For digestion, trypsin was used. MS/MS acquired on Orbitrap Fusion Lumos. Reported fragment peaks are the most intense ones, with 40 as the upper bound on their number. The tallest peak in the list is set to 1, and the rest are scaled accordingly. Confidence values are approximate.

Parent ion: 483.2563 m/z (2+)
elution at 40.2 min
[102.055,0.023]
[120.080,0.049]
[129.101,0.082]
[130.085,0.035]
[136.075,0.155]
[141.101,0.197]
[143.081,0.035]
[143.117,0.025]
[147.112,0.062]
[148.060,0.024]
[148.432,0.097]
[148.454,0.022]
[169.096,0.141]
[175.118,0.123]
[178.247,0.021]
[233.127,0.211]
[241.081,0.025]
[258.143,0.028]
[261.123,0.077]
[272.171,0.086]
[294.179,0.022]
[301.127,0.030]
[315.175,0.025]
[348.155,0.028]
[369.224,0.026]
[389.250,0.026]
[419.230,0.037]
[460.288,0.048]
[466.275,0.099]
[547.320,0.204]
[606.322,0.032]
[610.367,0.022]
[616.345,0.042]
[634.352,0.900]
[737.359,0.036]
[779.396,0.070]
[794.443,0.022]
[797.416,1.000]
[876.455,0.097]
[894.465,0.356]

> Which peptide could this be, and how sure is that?
APYSSATIR
ID confidence: confident

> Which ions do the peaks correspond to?
y7 = 797.42; y6 = 634.35; y8 = 894.47; internal PY-CO = 233.13; y5 = 547.32; a2 = 141.10; imm(Y) = 136.08; b2 = 169.10; y1 = 175.12; y8-H2O = 876.46; internal PY = 261.12; y7-H2O = 779.40; y4 = 460.29; y6-H2O = 616.35; internal PYS = 348.16; y3 = 389.25

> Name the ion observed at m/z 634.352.
m/z 634.352: y6, the last 6 residues (SSATIR), charge 1+.

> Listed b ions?
b2.